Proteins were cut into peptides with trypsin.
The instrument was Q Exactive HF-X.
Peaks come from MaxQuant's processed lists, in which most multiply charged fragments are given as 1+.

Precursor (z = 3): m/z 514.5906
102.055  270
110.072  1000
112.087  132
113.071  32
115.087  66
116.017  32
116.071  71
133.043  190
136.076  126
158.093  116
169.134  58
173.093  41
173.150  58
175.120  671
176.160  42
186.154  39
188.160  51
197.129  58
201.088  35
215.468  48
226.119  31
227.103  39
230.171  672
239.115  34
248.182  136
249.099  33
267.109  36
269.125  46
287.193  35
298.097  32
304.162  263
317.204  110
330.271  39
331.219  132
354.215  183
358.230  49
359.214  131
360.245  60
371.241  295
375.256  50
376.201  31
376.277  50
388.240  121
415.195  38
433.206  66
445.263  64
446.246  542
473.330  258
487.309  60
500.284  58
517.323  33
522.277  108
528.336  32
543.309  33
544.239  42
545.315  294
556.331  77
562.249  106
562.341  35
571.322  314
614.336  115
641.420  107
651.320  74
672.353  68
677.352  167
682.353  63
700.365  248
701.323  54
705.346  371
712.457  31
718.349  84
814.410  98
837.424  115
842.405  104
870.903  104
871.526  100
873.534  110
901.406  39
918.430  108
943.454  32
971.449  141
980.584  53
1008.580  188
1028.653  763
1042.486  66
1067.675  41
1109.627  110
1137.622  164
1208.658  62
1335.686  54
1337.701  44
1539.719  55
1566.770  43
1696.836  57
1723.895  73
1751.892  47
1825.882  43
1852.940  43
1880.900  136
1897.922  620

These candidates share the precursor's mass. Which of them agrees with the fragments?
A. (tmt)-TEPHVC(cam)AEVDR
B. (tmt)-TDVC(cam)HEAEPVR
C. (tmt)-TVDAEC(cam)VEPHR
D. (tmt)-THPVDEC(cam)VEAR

B, which is (tmt)-TDVC(cam)HEAEPVR. Matched b and y fragment ions: 2 for A, 13 for B, 3 for C and 2 for D.

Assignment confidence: secure
Fragment ions: immonium E (102.06) | immonium H (110.07) | immonium R-NH3 (112.09) | immonium C(cam) (133.04) | y1-NH3 (158.09) | y1 (175.12) | tag ion (230.17) | b1 (331.22) | y3-NH3 (354.22) | y3 (371.24) | b2 (446.25) | y4 (500.28) | a3 (517.32) | b3 (545.32) | y5 (571.32) | a4 (677.35) | y6-H2O (682.35) | y6 (700.37) | b4 (705.35) | a5 (814.41) | y7 (837.42) | b5 (842.41) | a6 (943.45) | b6 (971.45) | b7 (1042.49)